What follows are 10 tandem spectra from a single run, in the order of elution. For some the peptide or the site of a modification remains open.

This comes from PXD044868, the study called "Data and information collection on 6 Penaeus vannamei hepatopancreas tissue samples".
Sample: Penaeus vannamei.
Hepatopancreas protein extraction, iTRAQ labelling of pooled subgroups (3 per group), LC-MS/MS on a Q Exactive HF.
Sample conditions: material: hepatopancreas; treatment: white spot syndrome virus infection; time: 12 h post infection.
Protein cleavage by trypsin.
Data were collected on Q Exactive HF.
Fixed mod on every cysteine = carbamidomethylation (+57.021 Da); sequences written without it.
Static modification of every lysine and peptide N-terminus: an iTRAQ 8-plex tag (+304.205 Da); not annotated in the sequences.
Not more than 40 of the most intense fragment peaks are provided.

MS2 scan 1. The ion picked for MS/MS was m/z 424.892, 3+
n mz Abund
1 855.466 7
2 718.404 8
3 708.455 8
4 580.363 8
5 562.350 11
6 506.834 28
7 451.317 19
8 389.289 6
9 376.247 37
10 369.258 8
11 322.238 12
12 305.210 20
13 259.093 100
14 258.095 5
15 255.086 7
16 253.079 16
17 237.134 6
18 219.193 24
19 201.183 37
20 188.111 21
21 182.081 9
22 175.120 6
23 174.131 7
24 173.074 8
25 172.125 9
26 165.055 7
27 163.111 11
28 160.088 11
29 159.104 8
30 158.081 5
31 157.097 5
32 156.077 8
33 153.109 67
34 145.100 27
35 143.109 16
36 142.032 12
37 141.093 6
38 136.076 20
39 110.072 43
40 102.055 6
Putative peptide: ALNDHHVY, 70%
Assigned peaks: y1 (182.081), b1 (376.247), b4 (718.404), b5 (855.466), imm(H) (110.072), imm(Y) (136.076), whole tag (305.210)

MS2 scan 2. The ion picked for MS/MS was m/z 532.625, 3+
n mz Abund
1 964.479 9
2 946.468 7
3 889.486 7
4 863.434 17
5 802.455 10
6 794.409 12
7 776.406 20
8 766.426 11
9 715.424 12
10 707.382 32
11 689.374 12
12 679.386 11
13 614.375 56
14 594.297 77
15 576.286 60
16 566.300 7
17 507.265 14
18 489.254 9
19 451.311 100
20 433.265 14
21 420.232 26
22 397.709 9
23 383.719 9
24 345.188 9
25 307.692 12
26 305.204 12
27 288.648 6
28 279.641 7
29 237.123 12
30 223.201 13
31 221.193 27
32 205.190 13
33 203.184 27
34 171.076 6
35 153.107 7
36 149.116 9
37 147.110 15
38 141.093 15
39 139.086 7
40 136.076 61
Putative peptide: DSSLSSTYK, 99%
Modified residues: only the fixed ones; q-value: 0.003
Assigned peaks: y1 (451.311), y2 (614.375), y2(2+) (307.692), y3 (715.424), y4 (802.455), y5 (889.486), b1 (420.232), b2 (507.265), b3 (594.297), b4 (707.382), b5 (794.409), b2-H2O (489.254), b3-H2O (576.286), b4-H2O (689.374), b5-H2O (776.406), b6-H2O (863.434), b7-H2O (964.479), a3 (566.300), a4 (679.386), imm(Y) (136.076)

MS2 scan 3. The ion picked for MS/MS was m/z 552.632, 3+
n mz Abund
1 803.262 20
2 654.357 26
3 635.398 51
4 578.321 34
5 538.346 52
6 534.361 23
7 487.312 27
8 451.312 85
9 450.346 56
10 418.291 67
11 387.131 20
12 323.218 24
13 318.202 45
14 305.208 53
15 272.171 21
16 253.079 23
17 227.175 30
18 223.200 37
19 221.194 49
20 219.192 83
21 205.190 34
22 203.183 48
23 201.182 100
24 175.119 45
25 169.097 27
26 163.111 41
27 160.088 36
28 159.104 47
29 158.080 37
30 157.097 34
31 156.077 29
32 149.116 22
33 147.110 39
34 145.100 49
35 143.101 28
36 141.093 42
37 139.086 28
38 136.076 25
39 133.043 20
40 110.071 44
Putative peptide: LCVNN(deam)DPSK, 55%; else LCVN(deam)NDPSK, 45%
The site of the modification is ambiguous.
Assigned peaks (first sequence): y1 (451.312), y2 (538.346), y3 (635.398), y3(2+) (318.202), b1 (418.291), b2 (578.321), imm(C(cam)) (133.043), whole tag (305.208)

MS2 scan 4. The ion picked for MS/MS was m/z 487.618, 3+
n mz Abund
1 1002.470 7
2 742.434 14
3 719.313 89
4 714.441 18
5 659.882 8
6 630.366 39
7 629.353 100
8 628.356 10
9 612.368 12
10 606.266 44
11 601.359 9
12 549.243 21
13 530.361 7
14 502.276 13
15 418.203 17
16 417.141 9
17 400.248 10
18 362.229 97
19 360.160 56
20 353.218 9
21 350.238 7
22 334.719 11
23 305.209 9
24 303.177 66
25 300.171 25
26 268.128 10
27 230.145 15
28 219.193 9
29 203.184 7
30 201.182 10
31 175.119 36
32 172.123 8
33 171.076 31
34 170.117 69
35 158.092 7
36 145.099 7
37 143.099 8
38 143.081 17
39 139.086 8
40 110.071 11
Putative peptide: RGNIEEIVAR, 45%
Assigned peaks: y1 (175.119), b6(2+) (502.276), y1-NH3 (158.092)

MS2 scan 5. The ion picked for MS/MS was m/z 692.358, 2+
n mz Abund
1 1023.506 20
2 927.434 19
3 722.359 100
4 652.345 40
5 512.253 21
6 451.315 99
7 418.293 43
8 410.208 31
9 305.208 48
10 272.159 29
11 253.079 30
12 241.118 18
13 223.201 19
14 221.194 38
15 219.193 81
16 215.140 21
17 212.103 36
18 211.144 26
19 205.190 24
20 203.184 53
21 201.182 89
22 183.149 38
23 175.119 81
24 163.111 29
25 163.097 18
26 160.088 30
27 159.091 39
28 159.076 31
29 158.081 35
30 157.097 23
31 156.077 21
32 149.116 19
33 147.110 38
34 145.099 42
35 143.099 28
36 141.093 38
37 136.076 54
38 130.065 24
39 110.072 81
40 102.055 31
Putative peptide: GTGSDPFGAGTI, 60%
Assigned peaks: b5 (722.359), b8 (1023.506), y2-H2O (215.140), y3-H2O (272.159)

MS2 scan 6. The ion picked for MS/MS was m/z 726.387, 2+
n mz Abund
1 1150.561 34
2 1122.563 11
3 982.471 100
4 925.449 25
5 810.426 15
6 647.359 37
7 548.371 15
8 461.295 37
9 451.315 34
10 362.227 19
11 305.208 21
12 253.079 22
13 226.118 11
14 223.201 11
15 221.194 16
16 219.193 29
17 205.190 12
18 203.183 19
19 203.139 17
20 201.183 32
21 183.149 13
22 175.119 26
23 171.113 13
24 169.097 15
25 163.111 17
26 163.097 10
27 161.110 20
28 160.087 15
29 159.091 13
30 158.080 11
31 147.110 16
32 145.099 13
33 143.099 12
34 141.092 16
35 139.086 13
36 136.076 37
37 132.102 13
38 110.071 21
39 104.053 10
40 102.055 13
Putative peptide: GVGEYDGPAVAL, 99%
Modified residues: only the fixed ones; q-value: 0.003
Assigned peaks: y1 (132.102), y2 (203.139), b1 (362.227), b2 (461.295), b4 (647.359), b5 (810.426), b6 (925.449), b7 (982.471), b9 (1150.561), a9 (1122.563), internal PA (169.097), internal AV (171.113), internal GPA (226.118), imm(E) (102.055), imm(Y) (136.076), whole tag (305.208)

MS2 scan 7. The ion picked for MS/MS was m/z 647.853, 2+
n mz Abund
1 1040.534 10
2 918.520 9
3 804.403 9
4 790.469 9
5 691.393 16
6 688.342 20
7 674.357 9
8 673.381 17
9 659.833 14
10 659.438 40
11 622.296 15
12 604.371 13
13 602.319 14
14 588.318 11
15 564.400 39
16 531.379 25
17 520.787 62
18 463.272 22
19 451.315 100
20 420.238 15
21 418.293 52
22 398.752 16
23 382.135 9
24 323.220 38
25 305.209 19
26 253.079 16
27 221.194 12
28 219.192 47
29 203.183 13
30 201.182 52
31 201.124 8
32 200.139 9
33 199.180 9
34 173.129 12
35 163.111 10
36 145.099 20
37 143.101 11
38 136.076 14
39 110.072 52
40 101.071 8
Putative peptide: DLASVQNLM, 65%
Assigned peaks: b1 (420.238), b3 (604.371), b4 (691.393), b5 (790.469), b6 (918.520), b4-H2O (673.381), imm(Q) (101.071)

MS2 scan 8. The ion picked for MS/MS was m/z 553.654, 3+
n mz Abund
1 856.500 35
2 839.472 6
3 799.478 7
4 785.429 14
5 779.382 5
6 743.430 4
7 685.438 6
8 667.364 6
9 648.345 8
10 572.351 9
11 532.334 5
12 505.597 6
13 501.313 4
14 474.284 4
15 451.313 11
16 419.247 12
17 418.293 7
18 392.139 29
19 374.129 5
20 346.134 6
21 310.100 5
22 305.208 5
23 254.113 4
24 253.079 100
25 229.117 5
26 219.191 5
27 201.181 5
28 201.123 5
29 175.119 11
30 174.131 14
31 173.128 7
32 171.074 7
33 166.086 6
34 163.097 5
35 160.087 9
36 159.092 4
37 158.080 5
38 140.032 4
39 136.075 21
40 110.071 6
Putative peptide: NIQTLPVDIWR, 65%
Assigned peaks: y1 (175.119), y3 (474.284), y6 (785.429), b1 (419.247), b2 (532.334), b4-H2O (743.430), imm(W) (159.092)

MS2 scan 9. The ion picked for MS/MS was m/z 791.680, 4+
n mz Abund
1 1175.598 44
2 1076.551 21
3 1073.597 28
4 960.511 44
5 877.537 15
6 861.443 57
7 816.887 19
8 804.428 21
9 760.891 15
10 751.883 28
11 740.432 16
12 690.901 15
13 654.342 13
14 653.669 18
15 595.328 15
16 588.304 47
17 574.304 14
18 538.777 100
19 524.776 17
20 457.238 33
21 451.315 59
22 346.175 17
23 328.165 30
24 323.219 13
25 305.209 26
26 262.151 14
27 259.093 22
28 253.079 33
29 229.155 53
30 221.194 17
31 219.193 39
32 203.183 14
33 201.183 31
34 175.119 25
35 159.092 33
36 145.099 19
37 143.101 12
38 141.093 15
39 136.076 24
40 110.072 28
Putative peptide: GVAHDEYVPFTIAGNTLIVGGQETTLR with an M+1 precursor, 85%; else GVAHDEYVPFTIAGN(deam)TLIVGGQETTLR, 5%
Deamidation and a 13C precursor both add about 1 Da.
Modified residues: only the fixed ones; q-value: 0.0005
Assigned peaks (first sequence): y1 (175.119), y7 (804.428), y8 (861.443), y9 (960.511), y10 (1073.597), b6(2+) (457.238), b8 (1175.598), b8(2+) (588.304), b11(2+) (760.891), b11-H2O(2+) (751.883), internal PFT-H2O (328.165), internal PFT (346.175), imm(H) (110.072), imm(Y) (136.076)

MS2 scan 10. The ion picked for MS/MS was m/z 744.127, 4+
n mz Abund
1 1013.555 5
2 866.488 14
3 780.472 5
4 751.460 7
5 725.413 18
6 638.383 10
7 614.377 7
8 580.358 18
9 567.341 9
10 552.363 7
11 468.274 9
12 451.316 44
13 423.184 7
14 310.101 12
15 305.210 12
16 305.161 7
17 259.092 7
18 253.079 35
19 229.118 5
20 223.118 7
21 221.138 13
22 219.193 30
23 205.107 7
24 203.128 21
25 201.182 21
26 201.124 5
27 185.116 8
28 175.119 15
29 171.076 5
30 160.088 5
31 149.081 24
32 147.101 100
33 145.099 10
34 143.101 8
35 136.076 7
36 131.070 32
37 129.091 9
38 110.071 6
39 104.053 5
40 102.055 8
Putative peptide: YVALDFEEEMATSTQSSSLEK, 90%
Modified residues: only the fixed ones; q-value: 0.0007
Assigned peaks: y1 (451.316), y2 (580.358), y4 (780.472), b1 (468.274), b2 (567.341), b3 (638.383), b4 (751.460), b5 (866.488), b6 (1013.555), imm(E) (102.055), imm(M) (104.053), imm(Y) (136.076), whole tag (305.210)